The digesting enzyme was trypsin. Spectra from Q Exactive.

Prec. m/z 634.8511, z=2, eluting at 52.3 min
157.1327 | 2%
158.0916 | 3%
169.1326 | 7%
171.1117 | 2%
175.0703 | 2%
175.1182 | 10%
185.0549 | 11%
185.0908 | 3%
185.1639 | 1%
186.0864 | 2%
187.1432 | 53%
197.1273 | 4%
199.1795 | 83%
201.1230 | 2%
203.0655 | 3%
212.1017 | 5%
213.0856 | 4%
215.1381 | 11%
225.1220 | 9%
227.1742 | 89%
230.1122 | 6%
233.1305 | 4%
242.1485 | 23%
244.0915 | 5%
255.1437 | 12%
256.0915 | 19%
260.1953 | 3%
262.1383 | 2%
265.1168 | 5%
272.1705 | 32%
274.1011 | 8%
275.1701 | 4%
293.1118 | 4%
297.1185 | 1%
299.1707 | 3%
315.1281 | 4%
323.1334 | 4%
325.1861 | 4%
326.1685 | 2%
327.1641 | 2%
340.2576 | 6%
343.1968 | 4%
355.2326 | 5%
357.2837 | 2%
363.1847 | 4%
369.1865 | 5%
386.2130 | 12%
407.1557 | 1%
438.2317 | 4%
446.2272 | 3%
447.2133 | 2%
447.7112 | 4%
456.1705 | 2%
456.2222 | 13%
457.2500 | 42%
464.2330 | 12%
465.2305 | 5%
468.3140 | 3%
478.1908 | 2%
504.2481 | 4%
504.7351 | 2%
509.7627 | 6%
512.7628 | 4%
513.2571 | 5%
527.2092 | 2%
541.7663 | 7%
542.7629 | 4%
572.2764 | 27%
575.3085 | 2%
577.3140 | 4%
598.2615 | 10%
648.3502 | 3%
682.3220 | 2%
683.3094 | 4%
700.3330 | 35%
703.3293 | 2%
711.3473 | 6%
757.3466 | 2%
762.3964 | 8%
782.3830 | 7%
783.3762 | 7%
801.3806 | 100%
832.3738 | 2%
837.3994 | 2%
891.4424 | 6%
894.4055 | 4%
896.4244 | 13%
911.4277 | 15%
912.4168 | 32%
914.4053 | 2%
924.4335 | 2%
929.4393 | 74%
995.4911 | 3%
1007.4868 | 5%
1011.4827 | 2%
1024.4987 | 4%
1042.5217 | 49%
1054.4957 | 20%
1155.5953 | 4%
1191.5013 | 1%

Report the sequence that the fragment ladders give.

A neutral mass of 1267.688 Da follows from the precursor at m/z 634.8511 with charge 2+.

The y-ion series, read from the C-terminus, with a start of 19.018 (water plus a proton):
y1 175.1182: +156.1004 = R
y2 272.1705: +97.0523 = P
y3 386.2130: +114.0425 = N
y4 457.2500: +71.0370 = A
y5 572.2764: +115.0264 = D
y6 700.3330: +128.0566 = Q
y7 801.3806: +101.0476 = T
y8 929.4393: +128.0587 = Q
y9 1042.5217: +113.0824 = L/I
y10 1155.5953: +113.0736 = L/I
The whole peptide (MH+) lies 113.10 above the last y ion, matching L/I

b fragments, read from the N-terminus, starting with one proton (1.007):
b2 227.1742: +226.1669 = perhaps L/I + L/I
b3 340.2576: +113.0834 = L/I
b4 468.3140: +128.0564 = Q

Record: peptide ILLQTQDANPR, matched; mass 1267.688 Da, calculated. These steps cannot tell L from I.

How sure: 0.99
Identified fragments: 801.38 is y7, 227.17 is b2, 199.18 is a2, 929.44 is y8, 1042.52 is y9, 457.25 is y4, 700.33 is y6, 272.17 is y2, 912.42 is y8-NH3, 572.28 is y5, 242.15 is int. LQ, 911.43 is y8-H2O, 456.22 is y8-H2O²⁺, 255.14 is y2-NH3, 386.21 is y3, 175.12 is y1, 783.38 is y7-H2O, 340.26 is b3, 230.11 is int. QT, 244.09 is int. QD, 212.10 is int. NP, 355.23 is int. LLQ, 369.19 is y3-NH3, 513.26 is y9-NH3²⁺, 683.31 is y6-NH3, 512.76 is y9-H2O²⁺, 315.13 is int. QDA, 325.19 is int. LQT-H2O, 343.20 is int. LQT, 1155.60 is y10, 158.09 is y1-NH3, 468.31 is b4, 186.09 is int. AN, 682.32 is y6-H2O